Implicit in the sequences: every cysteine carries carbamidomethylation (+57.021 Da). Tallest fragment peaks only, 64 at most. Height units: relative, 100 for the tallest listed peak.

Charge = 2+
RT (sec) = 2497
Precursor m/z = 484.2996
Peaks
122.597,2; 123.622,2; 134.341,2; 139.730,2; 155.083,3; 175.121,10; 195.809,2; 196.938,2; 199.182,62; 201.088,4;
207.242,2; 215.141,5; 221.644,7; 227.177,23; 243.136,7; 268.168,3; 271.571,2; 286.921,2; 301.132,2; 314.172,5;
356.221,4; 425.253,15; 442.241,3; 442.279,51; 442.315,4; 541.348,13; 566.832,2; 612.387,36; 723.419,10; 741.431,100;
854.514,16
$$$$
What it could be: {"LLEAVPGIR": "firm, 99%"}
Modified residues: none | Formula: C44H78N12O12 | Theoretical neutral mass: 966.5862 Da | Share of listed intensity explained: 93% | Cleavages seen: 6 of 8 | Measured neutral mass: 966.585 Da | Order not shown by the fragments: P6-I8
Fragment annotation:
y1 +R	175.121
y4 +PGI	442.279
y4²⁺	221.644
y5 +V	541.348
y6 +A	612.387
y7 +E	741.431
y8 +L	854.514
b2 +LL	227.177
b3 +E	356.221
y4-NH3	425.253
y7-H2O	723.419
a2	199.182
int PG	155.083
int EA	201.088
int LE-CO	215.141
int LE	243.136
int AVP	268.168
int LEA	314.172

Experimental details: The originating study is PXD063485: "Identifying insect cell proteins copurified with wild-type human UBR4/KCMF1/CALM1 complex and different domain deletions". In terms of species, the sample is from Trichoplusia ni. Experimental condition: strain: High Five cells; material: purified recombinant human UBR4/KCMF1/CALM1 complex with copurified insect proteins; extract: HisTrap affinity and size-exclusion purification. The sample was digested using trypsin. Precursors were fragmented using HCD; instrument: Orbitrap Exploris 480.